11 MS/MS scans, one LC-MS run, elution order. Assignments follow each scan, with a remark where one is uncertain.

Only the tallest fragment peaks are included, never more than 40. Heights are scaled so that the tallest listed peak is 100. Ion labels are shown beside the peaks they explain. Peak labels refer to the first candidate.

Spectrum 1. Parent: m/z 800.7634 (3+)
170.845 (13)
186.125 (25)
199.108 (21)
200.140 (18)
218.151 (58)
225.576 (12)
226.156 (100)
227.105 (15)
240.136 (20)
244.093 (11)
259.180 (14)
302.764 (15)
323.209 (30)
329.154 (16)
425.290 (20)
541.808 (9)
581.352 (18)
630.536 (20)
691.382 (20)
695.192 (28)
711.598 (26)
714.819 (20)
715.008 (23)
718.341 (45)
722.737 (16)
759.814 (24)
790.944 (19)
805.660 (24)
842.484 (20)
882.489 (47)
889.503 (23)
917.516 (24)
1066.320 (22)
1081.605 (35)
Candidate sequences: unassigned

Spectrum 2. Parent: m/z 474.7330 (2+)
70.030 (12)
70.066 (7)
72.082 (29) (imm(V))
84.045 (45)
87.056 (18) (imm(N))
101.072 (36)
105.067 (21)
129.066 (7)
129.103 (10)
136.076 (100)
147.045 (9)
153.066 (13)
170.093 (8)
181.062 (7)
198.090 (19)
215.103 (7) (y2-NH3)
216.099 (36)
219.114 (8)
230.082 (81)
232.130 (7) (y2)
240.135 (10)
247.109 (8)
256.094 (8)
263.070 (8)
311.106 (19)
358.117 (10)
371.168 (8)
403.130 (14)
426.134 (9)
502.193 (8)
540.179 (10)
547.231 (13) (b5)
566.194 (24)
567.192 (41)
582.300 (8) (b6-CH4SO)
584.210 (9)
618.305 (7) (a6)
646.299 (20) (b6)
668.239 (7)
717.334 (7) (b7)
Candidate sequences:
1) RM[Oxidation]ADGVANV, probability 90%

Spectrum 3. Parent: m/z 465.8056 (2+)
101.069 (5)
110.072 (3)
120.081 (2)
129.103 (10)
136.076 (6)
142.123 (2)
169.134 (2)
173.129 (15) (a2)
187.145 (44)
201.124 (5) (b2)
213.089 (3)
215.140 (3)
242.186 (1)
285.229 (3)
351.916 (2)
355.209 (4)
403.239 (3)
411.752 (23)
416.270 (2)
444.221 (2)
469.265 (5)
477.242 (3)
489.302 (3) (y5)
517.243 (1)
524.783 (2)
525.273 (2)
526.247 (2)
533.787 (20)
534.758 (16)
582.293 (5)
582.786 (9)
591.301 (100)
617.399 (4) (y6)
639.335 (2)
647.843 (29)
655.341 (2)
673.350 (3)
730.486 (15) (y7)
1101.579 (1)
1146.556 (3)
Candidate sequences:
1) TVLKKVSGV, probability 55%
2) SILKQLKT, probability 10%
3) ISLKPLLF, probability 5%

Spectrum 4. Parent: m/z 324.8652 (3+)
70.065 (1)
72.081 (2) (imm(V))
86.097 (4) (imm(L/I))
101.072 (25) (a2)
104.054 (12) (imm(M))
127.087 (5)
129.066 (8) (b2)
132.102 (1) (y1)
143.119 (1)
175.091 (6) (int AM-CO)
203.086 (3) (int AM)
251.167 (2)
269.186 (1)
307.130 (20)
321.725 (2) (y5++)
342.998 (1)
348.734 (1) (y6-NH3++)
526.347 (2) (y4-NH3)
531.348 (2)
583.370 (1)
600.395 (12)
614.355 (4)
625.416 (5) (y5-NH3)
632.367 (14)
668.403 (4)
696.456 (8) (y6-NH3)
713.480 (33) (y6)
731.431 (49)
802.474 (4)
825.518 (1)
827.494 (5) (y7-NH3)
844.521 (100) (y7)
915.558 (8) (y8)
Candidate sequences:
1) GAMAVRRVL, probability 95%

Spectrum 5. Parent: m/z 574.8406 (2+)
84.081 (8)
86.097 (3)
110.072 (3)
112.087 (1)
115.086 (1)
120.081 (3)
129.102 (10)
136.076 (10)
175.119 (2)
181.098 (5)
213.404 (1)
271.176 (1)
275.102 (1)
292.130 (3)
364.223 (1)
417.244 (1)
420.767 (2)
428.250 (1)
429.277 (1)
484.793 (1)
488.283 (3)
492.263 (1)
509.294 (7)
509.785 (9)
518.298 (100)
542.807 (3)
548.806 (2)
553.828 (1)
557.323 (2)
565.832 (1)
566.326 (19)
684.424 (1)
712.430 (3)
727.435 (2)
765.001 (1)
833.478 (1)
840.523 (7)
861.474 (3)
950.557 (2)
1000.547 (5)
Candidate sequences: unidentified

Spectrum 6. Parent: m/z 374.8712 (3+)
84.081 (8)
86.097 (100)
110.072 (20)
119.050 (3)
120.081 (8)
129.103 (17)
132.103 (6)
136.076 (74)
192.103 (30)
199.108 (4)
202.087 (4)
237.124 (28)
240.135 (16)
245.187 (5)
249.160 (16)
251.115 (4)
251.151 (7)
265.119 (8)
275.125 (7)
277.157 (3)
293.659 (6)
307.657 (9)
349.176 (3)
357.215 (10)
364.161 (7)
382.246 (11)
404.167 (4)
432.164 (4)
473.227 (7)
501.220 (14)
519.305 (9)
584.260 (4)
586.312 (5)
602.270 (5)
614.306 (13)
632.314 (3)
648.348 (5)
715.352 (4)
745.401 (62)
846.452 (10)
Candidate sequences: unassigned

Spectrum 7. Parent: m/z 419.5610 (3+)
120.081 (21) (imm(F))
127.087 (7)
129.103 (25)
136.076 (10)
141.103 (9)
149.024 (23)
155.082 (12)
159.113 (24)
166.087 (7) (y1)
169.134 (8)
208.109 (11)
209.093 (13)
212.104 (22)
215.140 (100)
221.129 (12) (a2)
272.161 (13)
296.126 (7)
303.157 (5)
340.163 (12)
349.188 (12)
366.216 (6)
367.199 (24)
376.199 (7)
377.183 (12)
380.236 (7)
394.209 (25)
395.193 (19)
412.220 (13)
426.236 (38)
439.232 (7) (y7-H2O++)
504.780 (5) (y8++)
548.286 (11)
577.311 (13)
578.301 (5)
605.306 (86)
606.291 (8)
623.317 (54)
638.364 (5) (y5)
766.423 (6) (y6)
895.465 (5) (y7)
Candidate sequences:
1) TFLEQSKTRF, probability 90%

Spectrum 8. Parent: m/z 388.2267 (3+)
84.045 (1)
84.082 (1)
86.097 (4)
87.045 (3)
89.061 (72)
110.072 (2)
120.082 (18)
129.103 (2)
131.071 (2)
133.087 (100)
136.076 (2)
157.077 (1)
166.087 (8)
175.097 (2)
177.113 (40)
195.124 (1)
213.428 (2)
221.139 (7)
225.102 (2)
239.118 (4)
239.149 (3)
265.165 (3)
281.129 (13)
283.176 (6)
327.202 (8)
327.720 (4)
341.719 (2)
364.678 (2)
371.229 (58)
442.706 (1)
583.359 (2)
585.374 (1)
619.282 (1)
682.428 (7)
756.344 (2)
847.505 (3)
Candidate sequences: unidentified

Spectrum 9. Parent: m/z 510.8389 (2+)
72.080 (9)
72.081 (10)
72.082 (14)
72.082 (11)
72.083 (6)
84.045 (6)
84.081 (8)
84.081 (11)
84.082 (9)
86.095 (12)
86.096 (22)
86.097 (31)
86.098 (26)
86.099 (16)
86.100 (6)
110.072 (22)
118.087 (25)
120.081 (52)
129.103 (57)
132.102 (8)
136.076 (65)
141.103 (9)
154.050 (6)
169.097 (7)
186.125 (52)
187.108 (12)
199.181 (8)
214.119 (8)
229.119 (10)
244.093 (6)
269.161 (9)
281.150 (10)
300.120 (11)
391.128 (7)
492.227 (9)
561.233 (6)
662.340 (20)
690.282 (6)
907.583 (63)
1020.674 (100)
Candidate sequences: none found

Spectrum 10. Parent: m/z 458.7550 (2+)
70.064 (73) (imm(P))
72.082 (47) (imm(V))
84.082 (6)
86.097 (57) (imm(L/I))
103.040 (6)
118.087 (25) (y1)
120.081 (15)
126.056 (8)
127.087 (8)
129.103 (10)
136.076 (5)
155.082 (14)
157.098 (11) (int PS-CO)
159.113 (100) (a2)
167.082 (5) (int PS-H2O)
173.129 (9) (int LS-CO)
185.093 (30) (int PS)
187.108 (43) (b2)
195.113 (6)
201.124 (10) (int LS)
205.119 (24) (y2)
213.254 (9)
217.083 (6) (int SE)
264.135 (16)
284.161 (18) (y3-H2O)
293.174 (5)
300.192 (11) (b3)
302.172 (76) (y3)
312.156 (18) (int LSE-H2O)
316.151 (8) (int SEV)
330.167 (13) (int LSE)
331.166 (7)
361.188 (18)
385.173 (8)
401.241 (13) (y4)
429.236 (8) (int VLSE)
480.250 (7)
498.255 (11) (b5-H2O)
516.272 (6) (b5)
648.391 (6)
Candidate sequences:
1) SVLSEVPSV, probability 95%

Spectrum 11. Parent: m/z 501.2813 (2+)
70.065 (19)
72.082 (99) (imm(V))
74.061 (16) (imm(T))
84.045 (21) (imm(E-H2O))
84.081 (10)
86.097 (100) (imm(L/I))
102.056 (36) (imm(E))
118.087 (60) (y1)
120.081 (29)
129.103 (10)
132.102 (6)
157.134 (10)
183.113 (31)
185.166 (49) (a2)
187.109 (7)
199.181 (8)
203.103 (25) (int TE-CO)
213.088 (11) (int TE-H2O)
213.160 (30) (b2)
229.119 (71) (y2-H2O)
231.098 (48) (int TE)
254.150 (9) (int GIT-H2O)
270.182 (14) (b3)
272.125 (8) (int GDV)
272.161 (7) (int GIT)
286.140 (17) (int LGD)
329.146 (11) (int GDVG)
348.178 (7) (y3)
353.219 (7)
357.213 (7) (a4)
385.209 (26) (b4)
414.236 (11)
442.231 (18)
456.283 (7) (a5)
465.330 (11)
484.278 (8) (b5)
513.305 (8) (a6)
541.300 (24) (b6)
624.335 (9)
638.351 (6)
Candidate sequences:
1) VLGDVGITEV, probability 95%

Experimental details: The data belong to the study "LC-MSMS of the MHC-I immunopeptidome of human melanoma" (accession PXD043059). The sample comes from Homo sapiens. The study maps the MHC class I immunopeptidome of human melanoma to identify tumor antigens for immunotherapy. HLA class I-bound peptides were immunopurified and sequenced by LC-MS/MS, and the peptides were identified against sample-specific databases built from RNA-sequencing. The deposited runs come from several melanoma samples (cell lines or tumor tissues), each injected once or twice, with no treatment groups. Sample conditions: extract: MHC class I immunoprecipitated peptides. These are peptides measured without any protease digest. The instrument was orbitrap.